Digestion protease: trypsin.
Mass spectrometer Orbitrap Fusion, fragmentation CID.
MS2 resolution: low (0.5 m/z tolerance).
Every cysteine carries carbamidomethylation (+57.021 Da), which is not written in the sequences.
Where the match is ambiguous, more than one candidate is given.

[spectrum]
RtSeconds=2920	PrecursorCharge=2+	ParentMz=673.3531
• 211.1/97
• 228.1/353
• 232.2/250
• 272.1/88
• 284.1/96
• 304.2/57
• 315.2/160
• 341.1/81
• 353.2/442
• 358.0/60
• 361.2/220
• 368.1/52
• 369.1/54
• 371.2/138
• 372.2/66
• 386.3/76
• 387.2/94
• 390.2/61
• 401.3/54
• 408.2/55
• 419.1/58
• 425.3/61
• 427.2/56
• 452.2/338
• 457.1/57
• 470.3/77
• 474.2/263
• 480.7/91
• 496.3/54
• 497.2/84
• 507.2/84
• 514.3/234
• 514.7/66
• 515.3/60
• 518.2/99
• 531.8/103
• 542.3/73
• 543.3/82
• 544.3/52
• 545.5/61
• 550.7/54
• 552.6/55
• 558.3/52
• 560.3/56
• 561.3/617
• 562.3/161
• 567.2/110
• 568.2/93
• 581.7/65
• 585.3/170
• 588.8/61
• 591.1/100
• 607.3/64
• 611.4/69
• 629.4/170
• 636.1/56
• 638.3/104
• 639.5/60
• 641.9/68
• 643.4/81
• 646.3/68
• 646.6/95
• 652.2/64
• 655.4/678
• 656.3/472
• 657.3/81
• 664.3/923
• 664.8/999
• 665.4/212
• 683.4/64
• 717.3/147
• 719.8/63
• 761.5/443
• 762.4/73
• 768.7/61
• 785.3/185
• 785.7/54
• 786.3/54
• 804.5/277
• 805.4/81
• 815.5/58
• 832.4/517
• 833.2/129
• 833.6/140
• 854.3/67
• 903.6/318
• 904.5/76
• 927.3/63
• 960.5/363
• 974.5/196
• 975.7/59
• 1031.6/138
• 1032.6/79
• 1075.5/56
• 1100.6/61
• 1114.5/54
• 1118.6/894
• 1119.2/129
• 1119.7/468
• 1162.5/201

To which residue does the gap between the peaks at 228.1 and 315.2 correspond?
The match is serine (S): gap 87.1, residue mass 87.0.

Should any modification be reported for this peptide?
No modification to report.

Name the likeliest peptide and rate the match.
VQSQAASLSIEGR (0.99)

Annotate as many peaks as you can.
- p-H2O 2+, 664.8
- y11, 1118.6
- y5, 561.3
- y8, 832.4
- y7, 761.5
- b2, 228.1
- y9 2+, 452.2
- y9, 903.6
- y4, 474.2
- y2, 232.2
- b5, 514.3
- y3, 361.2
- b8, 785.3
- b6, 585.3
- y5 M+1, 562.3
- b3, 315.2
- y10, 1031.6
- b6-H2O, 567.2
- b2-NH3, 211.1
- b5-NH3, 497.2
- y5-H2O, 543.3
- y10 M+1, 1032.6
- y9 M+1, 904.5
- y7 M+1, 762.4
- y11-H2O, 1100.6
- b4-H2O, 425.3
- y8-NH3, 815.5
- b11, 1114.5
- b5-H2O, 496.3

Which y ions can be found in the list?
y2, y3, y4, y5, y7, y8, y9, y10 and y11.